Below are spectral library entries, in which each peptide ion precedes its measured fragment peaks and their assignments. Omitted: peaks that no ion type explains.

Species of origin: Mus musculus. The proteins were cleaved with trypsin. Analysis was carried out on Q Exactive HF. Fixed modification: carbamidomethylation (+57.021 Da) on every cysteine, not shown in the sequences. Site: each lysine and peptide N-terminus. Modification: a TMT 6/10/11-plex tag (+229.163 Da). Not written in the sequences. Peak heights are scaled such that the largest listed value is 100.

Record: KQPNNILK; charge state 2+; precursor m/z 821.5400
mass = 230.1704 abundance = 100 assignment = tag ion
mass = 326.1460 abundance = 5 assignment = internal PNN
mass = 376.2760 abundance = 46 assignment = y1
mass = 439.2313 abundance = 4 assignment = internal PNNI
mass = 489.3607 abundance = 30 assignment = y2
mass = 520.8163 abundance = 20 assignment = b5(2+)
mass = 559.4340 abundance = 18 assignment = a1
mass = 577.3602 abundance = 5 assignment = b6(2+)
mass = 587.4286 abundance = 50 assignment = b1
mass = 602.4443 abundance = 9 assignment = y3
mass = 687.4919 abundance = 17 assignment = a2
mass = 715.4878 abundance = 44 assignment = b2
mass = 813.0234 abundance = 11 assignment = precursor-17(2+)
mass = 926.5823 abundance = 8 assignment = b4
mass = 927.5836 abundance = 43 assignment = y6
mass = 1038.6194 abundance = 12 assignment = y7-17
mass = 1040.6281 abundance = 24 assignment = b5
mass = 1055.6434 abundance = 7 assignment = y7
mass = 1125.7156 abundance = 11 assignment = a6
mass = 1153.7129 abundance = 12 assignment = b6
mass = 1266.7946 abundance = 9 assignment = b7
Estimated confidence: 0.99

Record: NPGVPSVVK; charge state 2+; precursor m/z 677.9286
mass = 230.1704 abundance = 100 assignment = tag ion
mass = 284.1607 abundance = 6 assignment = internal VPS
mass = 316.2184 abundance = 18 assignment = a1
mass = 344.2133 abundance = 40 assignment = b1
mass = 376.2760 abundance = 37 assignment = y1
mass = 475.3448 abundance = 15 assignment = y2
mass = 498.2881 abundance = 29 assignment = b3
mass = 569.3620 abundance = 17 assignment = a4
mass = 574.4133 abundance = 5 assignment = y3
mass = 597.3570 abundance = 16 assignment = b4
mass = 661.4461 abundance = 5 assignment = y4
mass = 758.4989 abundance = 42 assignment = y5
mass = 1011.6423 abundance = 11 assignment = y8
Estimated confidence: 0.99

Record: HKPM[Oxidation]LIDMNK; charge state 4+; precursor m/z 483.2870
mass = 104.0534 abundance = 8 assignment = Imm-M
mass = 110.0719 abundance = 10 assignment = Imm-H
mass = 184.1185 abundance = 8 assignment = b1(2+)
mass = 230.1704 abundance = 100 assignment = tag ion
mass = 242.1672 abundance = 9 assignment = b2(3+)
mass = 245.0955 abundance = 8 assignment = internal PM[Oxidation]
mass = 274.5181 abundance = 12 assignment = b3(3+)
mass = 323.5302 abundance = 20 assignment = b4(3+)
mass = 339.2349 abundance = 10 assignment = a1
mass = 362.7473 abundance = 99 assignment = b2(2+)
mass = 367.2296 abundance = 15 assignment = b1
mass = 376.2758 abundance = 34 assignment = y1
mass = 411.2743 abundance = 5 assignment = b3(2+)
mass = 473.2919 abundance = 7 assignment = y2-17
mass = 490.3194 abundance = 38 assignment = y2
mass = 541.3340 abundance = 7 assignment = b5(2+)
mass = 621.3602 abundance = 13 assignment = y3
mass = 736.3875 abundance = 20 assignment = y4
Estimated confidence: 0.99